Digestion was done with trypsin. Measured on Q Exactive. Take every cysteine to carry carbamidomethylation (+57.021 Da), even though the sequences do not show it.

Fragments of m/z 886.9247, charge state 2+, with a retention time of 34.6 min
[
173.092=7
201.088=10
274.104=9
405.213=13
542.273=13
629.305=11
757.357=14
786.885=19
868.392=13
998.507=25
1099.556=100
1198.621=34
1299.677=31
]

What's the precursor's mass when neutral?
From (m/z − 1.00728) × 2 we get 1771.835 Da.

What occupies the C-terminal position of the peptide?
Lysine, i.e. K.

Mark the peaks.
173.092 is a2; 201.088 is b2; 274.104 is int ESG; 405.213 is y5; 542.273 is y6; 629.305 is y7; 757.357 is y8; 786.885 is y16 2+; 868.392 is y9-NH3; 998.507 is y10; 1099.556 is y11; 1198.621 is y12; 1299.677 is y13

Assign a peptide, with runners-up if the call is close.
- AESGETVTIQQSHGGSGK [0.99]

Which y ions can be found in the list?
y5, y6, y7, y8, y10, y11, y12, y13 and y16.